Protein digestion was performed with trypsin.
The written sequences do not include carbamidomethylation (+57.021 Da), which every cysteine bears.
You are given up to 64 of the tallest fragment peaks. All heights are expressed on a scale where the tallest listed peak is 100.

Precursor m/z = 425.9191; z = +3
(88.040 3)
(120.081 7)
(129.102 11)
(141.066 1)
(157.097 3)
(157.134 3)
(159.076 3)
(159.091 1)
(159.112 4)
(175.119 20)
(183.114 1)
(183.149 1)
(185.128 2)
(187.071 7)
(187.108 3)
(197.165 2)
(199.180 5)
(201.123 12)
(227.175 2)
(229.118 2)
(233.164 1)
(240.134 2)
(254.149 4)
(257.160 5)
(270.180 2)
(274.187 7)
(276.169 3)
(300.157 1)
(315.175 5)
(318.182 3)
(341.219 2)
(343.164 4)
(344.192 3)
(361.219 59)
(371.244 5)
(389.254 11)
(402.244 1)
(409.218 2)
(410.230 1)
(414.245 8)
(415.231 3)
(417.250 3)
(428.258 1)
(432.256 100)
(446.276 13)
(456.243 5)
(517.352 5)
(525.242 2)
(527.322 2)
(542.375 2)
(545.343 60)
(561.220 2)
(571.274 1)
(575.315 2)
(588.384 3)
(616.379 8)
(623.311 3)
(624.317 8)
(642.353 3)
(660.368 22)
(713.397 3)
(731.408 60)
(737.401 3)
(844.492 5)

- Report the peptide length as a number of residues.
  Length: 12 residues.

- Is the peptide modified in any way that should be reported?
  No modifications to list.

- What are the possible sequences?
  KFIGVADLASVR (confident, 99%)

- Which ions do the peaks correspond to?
  y4+ 432.26 | b5+ 545.34 | b7+ 731.41 | y3+ 361.22 | y6+ 660.37 | y1+ 175.12 | b4+ 446.28 | int(DL-CO) 201.12 | int(GV-CO) 129.10 | b3+ 389.25 | b6+ 616.38 | y4-H2O+ 414.25 | imm. F 120.08 | y2+ 274.19 | int(AD) 187.07 | b8+ 844.49 | b3-H2O+ 371.24 | a5+ 517.35 | y2-NH3+ 257.16 | int(SV-CO) 159.11 | y4-NH3+ 415.23 | imm. D 88.04 | y6-H2O+ 642.35 | int(GV) 157.10 | int(SV) 187.11 | b7-H2O+ 713.40 | y3-NH3+ 344.19 | int(FIGV) 417.25 | int(AS) 159.08 | a6+ 588.38 | int(FIG) 318.18 | b2+ 276.17 | int(LA-CO) 157.13 | int(LA) 185.13 | int(IGVA) 341.22 | int(DL) 229.12 | int(IGV) 270.18 | int(AS-H2O) 141.07 | int(ADL) 300.16

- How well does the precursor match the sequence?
  Error in ppm: +0.6 (calculated m/z 425.9188).

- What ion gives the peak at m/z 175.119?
  The signal at m/z 175.119 is annotated y1+: the last residue (R), charge 1+.

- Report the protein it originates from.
  Oxysterol-binding protein (SMACR_06422, A0A8S8ZH84), residues 43 to 54.

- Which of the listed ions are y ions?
  y1, y2, y3, y4 and y6.